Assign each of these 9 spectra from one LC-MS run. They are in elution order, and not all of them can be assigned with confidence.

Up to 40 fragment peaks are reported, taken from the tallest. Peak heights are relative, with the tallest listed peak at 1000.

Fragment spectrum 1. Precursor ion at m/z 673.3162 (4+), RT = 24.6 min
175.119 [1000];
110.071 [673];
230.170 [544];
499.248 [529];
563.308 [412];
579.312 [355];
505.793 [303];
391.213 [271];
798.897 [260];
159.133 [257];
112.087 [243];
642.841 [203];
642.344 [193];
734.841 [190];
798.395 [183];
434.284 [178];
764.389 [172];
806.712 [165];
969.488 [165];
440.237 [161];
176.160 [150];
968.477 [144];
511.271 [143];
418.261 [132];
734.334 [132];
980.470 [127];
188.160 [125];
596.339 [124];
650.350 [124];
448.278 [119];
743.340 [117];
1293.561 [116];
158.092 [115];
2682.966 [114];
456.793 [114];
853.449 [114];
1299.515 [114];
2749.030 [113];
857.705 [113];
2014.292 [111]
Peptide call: [+229.1629]-GNK[+229.1629]HDDGTQS[+79.9663]DSENAGAHRR
Est. probability: 0.70
Alternative assignments: [+229.1629]-GNK[+229.1629]HDDGT[+79.9663]QSDSENAGAHRR - 0.15
These differ only in where the modification sits.
Fragment matches, assuming the first: y1 = 175.119; Imm-H = 110.071; whole tag = 230.170; y9++ = 499.248; b6++ = 563.308; y5-NH3 = 579.312; b5++ = 505.793; y7++ = 391.213; b11-H3PO4++ isotope = 798.897; Imm-R-NH3 = 112.087; b8++ isotope = 642.841; b8++ = 642.344; y14-H3PO4++ isotope = 734.841; b11-H3PO4++ = 798.395; y7-NH3 = 764.389; y14-H3PO4++ = 734.334; y9-NH3 = 980.470; y5 = 596.339; y6-NH3 = 650.350; b4++ = 448.278; y1-NH3 = 158.092

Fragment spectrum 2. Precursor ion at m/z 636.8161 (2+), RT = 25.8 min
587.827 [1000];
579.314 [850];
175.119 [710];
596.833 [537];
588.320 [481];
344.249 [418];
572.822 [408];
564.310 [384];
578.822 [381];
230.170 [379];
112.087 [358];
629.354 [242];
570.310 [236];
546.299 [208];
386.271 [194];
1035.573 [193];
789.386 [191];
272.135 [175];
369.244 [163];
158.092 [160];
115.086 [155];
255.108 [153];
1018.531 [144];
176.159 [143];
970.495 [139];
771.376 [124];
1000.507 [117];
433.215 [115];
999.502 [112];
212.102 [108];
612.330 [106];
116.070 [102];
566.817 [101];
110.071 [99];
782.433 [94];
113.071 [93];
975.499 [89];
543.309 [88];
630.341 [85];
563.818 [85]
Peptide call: [+229.1629]-RSSS[+79.9663]LGSNR
Est. probability: 0.85
Alternative assignments: [+229.1629]-RS[+79.9663]SSLGSNR - 0.05; [+229.1629]-RSS[+79.9663]SLGSNR - 0.05
These differ only in where the modification sits.
Error: -0.8 ppm; Residues whose order the peaks leave open: S2-S4, G6-N8
Fragment matches, assuming the first: p-H3PO4++ = 587.827; y1 = 175.119; whole tag = 230.170; Imm-R-NH3 = 112.087; b4-H3PO4 = 629.354; y5 = 546.299; b1 = 386.271; y8-H3PO4 = 789.386; y2-NH3 = 272.135; y1-NH3 = 158.092; y4 = 433.215; b3-NH3 = 543.309

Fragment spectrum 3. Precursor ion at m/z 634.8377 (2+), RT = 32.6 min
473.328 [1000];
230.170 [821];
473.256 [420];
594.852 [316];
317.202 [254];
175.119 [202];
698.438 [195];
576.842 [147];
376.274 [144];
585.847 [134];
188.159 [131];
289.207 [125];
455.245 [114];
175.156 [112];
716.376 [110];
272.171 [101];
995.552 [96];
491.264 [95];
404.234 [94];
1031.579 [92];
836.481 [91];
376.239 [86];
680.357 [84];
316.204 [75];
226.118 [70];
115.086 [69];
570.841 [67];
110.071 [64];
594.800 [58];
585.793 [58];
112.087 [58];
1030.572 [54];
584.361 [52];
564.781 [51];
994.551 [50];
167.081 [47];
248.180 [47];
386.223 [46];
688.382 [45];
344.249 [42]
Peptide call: [+229.1629]-SSS[+79.9663]PQPK[+229.1629]
Est. probability: 0.98
Error: +2.3 ppm; Residues whose order the peaks leave open: P4-Q5
Fragment matches: y2 = 473.328; whole tag = 230.170; b3-H3PO4 = 473.256; b1 = 317.202; y4 = 698.438; y1 = 376.274; p-H3PO4++ = 585.847; a1 = 289.207; b2 = 404.234; a2 = 376.239; internal-PQ = 226.118; y3-NH3 = 584.361; b2-H2O = 386.223

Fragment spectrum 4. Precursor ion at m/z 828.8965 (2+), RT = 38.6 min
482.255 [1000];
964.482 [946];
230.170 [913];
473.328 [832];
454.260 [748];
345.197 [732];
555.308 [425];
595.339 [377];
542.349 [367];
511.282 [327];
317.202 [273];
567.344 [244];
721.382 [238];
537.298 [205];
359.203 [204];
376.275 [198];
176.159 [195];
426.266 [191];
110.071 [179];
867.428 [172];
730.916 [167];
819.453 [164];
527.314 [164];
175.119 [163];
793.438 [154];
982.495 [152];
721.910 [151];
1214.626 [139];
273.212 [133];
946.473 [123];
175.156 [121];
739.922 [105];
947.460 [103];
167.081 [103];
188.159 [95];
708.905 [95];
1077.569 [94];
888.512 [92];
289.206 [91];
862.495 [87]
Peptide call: [+229.1629]-SHTPS[+79.9663]PTS[+79.9663]PK[+229.1629]
Est. probability: 0.70
Alternative assignments: [+229.1629]-SHTPSPT[+79.9663]S[+79.9663]PK[+229.1629] - 0.10
These differ only in where the modification sits.
Fragment matches, assuming the first: whole tag = 230.170; y2 = 473.328; b2 = 454.260; b3 = 555.308; y3-H3PO4 = 542.349; b1 = 317.202; b5-H3PO4 = 721.382; b3-H2O = 537.298; y1 = 376.275; a2 = 426.266; Imm-H = 110.071; a3 = 527.314; a1 = 289.206

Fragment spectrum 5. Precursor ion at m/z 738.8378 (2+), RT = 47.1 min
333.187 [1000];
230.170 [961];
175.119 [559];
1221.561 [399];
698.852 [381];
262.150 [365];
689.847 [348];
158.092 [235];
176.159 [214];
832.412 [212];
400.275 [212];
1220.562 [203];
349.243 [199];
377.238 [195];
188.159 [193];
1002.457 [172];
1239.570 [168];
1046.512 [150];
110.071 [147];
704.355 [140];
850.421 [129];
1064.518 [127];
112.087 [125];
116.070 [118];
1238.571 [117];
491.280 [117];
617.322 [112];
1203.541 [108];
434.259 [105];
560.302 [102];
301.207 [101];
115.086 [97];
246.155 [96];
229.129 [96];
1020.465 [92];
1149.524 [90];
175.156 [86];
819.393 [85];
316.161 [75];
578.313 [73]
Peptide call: [+229.1629]-FGGS[+79.9663]GSQVDSAR
Est. probability: 0.60
Alternative assignments: [+229.1629]-FGGSGS[+79.9663]QVDSAR - 0.40
These differ only in where the modification sits.
Fragment matches, assuming the first: y3 = 333.187; whole tag = 230.170; y1 = 175.119; p-H3PO4++ = 689.847; y1-NH3 = 158.092; b7-H3PO4 = 832.412; a1 = 349.243; b1 = 377.238; y11-H3PO4 = 1002.457; b9-H3PO4 = 1046.512; b6-H3PO4 = 704.355; Imm-R-NH3 = 112.087; b3 = 491.280; b5-H3PO4 = 617.322; b2 = 434.259; b4-H3PO4 = 560.302; y2 = 246.155; y2-NH3 = 229.129; y8 = 819.393; y3-NH3 = 316.161

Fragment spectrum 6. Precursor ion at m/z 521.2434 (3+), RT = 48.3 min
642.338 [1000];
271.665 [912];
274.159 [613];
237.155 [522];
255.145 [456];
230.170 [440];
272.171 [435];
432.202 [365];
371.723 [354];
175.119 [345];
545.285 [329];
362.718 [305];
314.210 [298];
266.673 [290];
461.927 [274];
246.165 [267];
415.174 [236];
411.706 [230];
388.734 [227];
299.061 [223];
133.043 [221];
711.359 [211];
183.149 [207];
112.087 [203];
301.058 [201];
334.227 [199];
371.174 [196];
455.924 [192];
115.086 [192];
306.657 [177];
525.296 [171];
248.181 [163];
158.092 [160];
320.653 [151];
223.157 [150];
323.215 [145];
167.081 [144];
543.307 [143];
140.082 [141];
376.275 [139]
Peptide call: [+229.1629]-SRS[+79.9663]LS[+79.9663]PIC[+57.0215]PR
Est. probability: 0.95
Alternative assignments: [+229.1629]-S[+79.9663]RSLS[+79.9663]PIC[+57.0215]PR - 0.05
These differ only in where the modification sits.
Error: -0.3 ppm; Residues whose order the peaks leave open: S1-R2, L4-S5
Fragment matches, assuming the first: y5 = 642.338; b3-H3PO4++ = 271.665; b2++ = 237.155; y2-NH3 = 255.145; whole tag = 230.170; y2 = 272.171; y3 = 432.202; y1 = 175.119; y4 = 545.285; y3-NH3 = 415.174; b5-H3PO4++ = 411.706; Imm-C(cam) = 133.043; y6-H3PO4 = 711.359; Imm-R-NH3 = 112.087; internal-PIC[+57.0215] = 371.174; y1-NH3 = 158.092; b3++ = 320.653

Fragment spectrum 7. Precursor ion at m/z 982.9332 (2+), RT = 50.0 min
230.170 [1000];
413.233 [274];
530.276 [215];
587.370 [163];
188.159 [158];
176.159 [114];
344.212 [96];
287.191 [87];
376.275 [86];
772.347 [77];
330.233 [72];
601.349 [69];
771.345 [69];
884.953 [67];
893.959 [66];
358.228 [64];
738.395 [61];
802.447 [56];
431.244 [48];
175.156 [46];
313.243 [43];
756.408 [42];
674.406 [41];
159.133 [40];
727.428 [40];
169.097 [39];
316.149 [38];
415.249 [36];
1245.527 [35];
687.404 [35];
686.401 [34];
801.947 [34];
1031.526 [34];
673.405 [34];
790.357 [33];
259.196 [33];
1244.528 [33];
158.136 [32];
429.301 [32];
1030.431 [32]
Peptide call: [+229.1629]-NSPLDC[+57.0215]GS[+79.9663]AS[+79.9663]PNK[+229.1629]
Est. probability: 0.35
Alternative assignments: [+229.1629]-NS[+79.9663]PLDC[+57.0215]GSAS[+79.9663]PNK[+229.1629] - 0.30; [+229.1629]-NS[+79.9663]PLDC[+57.0215]GS[+79.9663]ASPNK[+229.1629] - 0.30
These differ only in where the modification sits.
Fragment matches, assuming the first: whole tag = 230.170; b2-H2O = 413.233; y3 = 587.370; b1 = 344.212; y1 = 376.275; b5-H2O = 738.395; b2 = 431.244; b5 = 756.408; y5-H3PO4 = 727.428

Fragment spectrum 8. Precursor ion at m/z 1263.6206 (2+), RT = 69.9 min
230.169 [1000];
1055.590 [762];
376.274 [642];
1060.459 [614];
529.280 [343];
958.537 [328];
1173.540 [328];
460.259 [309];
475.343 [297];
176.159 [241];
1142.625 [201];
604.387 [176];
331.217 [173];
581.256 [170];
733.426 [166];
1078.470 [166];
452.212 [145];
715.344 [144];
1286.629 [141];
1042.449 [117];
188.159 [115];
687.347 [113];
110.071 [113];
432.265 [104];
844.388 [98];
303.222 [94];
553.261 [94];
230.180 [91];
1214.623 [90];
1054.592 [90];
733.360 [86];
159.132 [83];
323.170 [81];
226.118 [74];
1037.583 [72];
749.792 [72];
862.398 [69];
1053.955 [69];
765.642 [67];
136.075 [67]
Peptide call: [+229.1629]-TESGEET[+79.9663]DLISPPQEEVK[+229.1629]
Est. probability: 0.70
Alternative assignments: [+229.1629]-TES[+79.9663]GEETDLISPPQEEVK[+229.1629] - 0.25
These differ only in where the modification sits.
Fragment matches, assuming the first: whole tag = 230.169; y7 = 1055.590; y1 = 376.274; b8-H3PO4 = 1060.459; b3-H2O = 529.280; y6 = 958.537; b9-H3PO4 = 1173.540; b2 = 460.259; y2 = 475.343; y8 = 1142.625; y3 = 604.387; b1 = 331.217; internal-PPQEE = 581.256; y4 = 733.426; internal-PPQE = 452.212; b5-H2O = 715.344; b10-H3PO4 = 1286.629; a2 = 432.265; b6-H2O = 844.388; a1 = 303.222; p-H3PO4++ = 1214.623; b5 = 733.360; internal-PPQ = 323.170; internal-PQ = 226.118; y7-H2O = 1037.583; b6 = 862.398

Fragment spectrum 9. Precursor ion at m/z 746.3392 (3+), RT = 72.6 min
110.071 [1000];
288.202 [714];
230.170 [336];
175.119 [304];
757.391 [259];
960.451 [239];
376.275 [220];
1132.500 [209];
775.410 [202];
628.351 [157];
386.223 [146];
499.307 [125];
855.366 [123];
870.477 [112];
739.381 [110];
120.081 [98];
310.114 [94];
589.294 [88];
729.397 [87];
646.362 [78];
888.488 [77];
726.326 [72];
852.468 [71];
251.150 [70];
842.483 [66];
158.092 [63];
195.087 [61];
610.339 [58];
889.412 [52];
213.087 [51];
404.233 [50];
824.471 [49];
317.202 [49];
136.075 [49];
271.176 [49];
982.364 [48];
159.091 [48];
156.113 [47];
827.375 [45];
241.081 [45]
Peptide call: [+229.1629]-SS[+79.9663]LEELHGDANWGEDLR
Est. probability: 0.98
Error: -1.9 ppm; Residues whose order the peaks leave open: S2-E4, L6-H7, G8-D9, N11-W12, G13-D15
Fragment matches: Imm-H = 110.071; y2 = 288.202; whole tag = 230.170; y1 = 175.119; b5-H3PO4 = 757.391; y8 = 960.451; y10 = 1132.500; b4-H3PO4 = 628.351; b2-H3PO4 = 386.223; b3-H3PO4 = 499.307; b5 = 855.366; b6-H3PO4 = 870.477; internal-HGD = 310.114; y5 = 589.294; b4 = 726.326; internal-LH = 251.150; y1-NH3 = 158.092; internal-HG = 195.087; y7 = 889.412; b1 = 317.202; y2-NH3 = 271.176; Imm-W = 159.091; a5 = 827.375

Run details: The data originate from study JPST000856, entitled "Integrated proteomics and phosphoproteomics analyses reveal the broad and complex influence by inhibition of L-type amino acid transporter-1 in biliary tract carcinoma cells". The sample under study is from Homo sapiens. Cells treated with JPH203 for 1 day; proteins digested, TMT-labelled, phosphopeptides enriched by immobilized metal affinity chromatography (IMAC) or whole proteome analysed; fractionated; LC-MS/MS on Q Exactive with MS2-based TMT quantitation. The sample: strain: KKU-100; material: biliary tract cancer cells; extract: IMAC phosphopeptide enrichment. The protease used was trypsin. Data acquired on Q Exactive.